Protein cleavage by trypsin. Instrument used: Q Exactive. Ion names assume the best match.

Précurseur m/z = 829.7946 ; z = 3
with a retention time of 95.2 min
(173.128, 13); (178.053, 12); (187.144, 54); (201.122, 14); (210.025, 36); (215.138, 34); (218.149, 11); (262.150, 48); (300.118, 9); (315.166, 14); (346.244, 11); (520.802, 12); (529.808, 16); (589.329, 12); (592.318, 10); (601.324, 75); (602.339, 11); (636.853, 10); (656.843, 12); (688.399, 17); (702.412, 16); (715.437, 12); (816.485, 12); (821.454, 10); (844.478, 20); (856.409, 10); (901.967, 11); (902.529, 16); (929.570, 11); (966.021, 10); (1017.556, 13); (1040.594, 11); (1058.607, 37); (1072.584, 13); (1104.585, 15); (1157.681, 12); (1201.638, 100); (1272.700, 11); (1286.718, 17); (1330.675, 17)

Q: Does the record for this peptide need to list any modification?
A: None.

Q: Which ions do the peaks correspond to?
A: 218.15 [y2 +AK], 346.24 [y3 +K], 688.40 [y6 +ENV], 902.53 [y8 +TI], 1017.56 [y9 +D], 1104.59 [y10 +S], 1201.64 [y11 +P], 601.32 [y11^2+], 1330.68 [y12 +E], 215.14 [b2 +TL], 715.44 [b7], 816.49 [b8 +T], 929.57 [b9 +L], 1058.61 [b10 +E], 529.81 [b10^2+], 1157.68 [b11 +V], 1286.72 [b12 +E], 201.12 [y2-NH3], 592.32 [y11-H2O^2+], 656.84 [y12-H2O^2+], 1040.59 [b10-H2O], 520.80 [b10-H2O^2+], 187.14 [a2], 300.12 [internal PSD]

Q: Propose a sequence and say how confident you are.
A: TLTGKTITLEVEPSDTIENVKAK (0.90)

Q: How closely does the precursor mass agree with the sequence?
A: Error in ppm: +5.6 (calculated m/z 829.7899).

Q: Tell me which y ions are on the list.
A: y2, y3, y6, y8, y9, y10, y11 and y12.

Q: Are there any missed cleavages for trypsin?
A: 2 found, after K5 and K21.

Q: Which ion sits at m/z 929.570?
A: The m/z 929.570 peak is b9, meaning the first 9 residues (TLTGKTITL), charge 1+.